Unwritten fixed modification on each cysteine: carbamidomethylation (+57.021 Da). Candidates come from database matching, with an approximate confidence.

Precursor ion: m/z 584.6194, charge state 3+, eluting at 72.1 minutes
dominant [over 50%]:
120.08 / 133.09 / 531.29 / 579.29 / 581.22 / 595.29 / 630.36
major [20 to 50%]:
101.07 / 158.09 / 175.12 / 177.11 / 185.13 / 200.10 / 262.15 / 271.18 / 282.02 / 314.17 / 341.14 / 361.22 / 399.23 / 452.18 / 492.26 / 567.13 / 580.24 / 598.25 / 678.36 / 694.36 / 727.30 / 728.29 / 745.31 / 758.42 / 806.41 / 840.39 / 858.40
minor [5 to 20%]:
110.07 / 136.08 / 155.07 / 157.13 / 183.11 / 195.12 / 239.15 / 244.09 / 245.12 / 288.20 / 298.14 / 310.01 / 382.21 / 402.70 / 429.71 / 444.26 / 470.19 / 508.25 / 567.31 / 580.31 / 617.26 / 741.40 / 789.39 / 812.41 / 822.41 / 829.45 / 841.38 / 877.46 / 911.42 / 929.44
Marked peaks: a(1) 101.07; F immonium 120.08; internal-LA-CO 157.13; y(1)-NH3 158.09; y(1) 175.12; internal-LA 185.13; internal-AQ 200.10; internal-DQ 244.09; y(2)-NH3 245.12; y(2) 262.15; b(3) 341.14; y(3) 361.22; y(7)-H2O++ 402.70; y(4)-CH4SO 444.26; b(4)-NH3 452.18; internal-PDQE 470.19; y(4) 508.25; y(5)-CH4SO 531.29; b(5)-H2O 580.24; b(5)-NH3 581.22; y(5) 595.29; b(5) 598.25; internal-PDQEF 617.26; y(6)-CH4SO 630.36; y(6) 694.36; b(6)-H2O 727.30; b(6)-NH3 728.29; b(6) 745.31; y(7)-CH4SO 758.42; y(7) 822.41; y(8)-CH4SO 829.45; b(7)-H2O 840.39; b(7) 858.40; b(8)-H2O 911.42; b(8) 929.44
Best candidate: QPDQEFLAQVSM[Oxidation]VSR with an M+1 precursor (prob. 70%); QPDQEFLSQVSMVSR with an M+1 precursor (prob. 25%)
Another sequence also explains some of the peaks.

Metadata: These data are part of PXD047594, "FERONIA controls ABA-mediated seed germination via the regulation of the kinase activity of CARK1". The sample material stems from Arabidopsis thaliana. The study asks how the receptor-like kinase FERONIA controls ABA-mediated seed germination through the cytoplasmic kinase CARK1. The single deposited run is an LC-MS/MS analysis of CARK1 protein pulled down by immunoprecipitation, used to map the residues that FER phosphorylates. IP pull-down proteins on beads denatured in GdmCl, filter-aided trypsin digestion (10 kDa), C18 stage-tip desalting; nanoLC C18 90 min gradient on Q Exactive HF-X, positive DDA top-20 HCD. Sample details: material: immunoprecipitated protein; extract: immunoprecipitation, tryptic digest. Cleaved with trypsin. Tandem mass spectra were obtained by HCD.